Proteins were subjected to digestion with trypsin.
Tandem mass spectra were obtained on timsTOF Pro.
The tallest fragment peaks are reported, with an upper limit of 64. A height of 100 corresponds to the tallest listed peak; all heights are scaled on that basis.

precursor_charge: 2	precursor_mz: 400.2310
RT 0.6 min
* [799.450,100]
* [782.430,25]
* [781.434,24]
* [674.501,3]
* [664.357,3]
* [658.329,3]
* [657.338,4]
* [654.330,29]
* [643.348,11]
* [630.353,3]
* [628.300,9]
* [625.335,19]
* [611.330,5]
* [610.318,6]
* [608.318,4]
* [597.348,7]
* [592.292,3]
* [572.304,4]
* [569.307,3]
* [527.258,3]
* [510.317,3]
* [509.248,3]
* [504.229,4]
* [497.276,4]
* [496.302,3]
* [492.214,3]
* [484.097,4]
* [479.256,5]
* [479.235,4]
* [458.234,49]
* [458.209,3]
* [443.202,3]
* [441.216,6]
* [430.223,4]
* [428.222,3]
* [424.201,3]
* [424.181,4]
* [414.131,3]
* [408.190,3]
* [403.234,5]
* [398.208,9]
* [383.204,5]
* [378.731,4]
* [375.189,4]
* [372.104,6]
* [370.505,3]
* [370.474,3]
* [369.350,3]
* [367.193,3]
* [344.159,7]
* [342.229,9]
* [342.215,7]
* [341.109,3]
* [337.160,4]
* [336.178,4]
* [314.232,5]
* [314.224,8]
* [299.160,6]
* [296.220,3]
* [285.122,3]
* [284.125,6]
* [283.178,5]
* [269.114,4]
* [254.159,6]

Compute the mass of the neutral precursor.
Mass (neutral) 798.447 Da, computed as (m/z − 1.00728) × 2.

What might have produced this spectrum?
* KGRPGER - 0.85
* something unlisted - 0.15

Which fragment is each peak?
- 284.125: int PGE
- 299.160: y5-NH3^2
- 314.232: a3
- 336.178: y6^2
- 342.229: b3
- 344.159: y3-NH3
- 441.216: y4-NH3
- 458.234: y4
- 496.302: b5
- 597.348: a6
- 608.318: b6-NH3
- 625.335: b6
- 654.330: y6-NH3
- 799.450: prec

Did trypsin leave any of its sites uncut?
1 skipped, after K1.

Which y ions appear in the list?
y4 and y6.